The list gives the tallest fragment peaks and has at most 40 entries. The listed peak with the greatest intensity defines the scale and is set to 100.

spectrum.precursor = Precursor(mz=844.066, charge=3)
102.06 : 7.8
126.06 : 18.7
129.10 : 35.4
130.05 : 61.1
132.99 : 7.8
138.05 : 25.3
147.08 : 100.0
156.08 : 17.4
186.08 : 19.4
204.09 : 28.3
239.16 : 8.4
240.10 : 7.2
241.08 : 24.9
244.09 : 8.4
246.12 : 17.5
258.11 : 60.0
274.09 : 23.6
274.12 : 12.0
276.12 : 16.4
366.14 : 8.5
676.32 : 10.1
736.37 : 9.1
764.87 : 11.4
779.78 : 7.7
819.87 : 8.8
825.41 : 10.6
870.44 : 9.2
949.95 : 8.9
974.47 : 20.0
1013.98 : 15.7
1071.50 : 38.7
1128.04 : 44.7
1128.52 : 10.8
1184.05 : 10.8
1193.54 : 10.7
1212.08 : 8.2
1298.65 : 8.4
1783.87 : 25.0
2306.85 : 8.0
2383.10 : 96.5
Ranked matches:
  SWKPRSQLQDASSGPGTNEDLEQ (good, 90%)
Mods: none
Elemental formula: C105H164N32O41
Cleavages seen: 9 of 22
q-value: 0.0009
From protein: Gastrin (Gast, P48757)
Species: Mus musculus
Observed mass: 2529.176 Da
Residues whose order the peaks leave open: S1-W2, K3-Q7, L8-S13, P15-T17, N18-E19
Fragment annotation: 147.08 y1, 130.05 y1-NH3, 258.11 y2-H2O, 1128.04 b21(2+), 1071.50 b20(2+), 1783.87 b17, 246.12 a2, 276.12 y2, 1013.98 b19(2+), 274.12 b2, 764.87 b14(2+), 1184.05 b22-NH3(2+), 870.44 b7, 736.37 b13(2+), 244.09 QD internal, 102.06 immonium E

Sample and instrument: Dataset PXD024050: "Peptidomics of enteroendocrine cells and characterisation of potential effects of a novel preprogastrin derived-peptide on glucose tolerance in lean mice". The sample was taken from Mus musculus. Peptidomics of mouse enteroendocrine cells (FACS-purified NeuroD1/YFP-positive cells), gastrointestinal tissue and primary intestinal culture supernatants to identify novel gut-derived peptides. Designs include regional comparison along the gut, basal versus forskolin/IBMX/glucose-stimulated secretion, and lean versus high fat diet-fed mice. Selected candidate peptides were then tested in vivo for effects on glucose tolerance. Take into account that no protease digestion was applied to these peptides. The mass spectrometer used for acquisition was Q Exactive.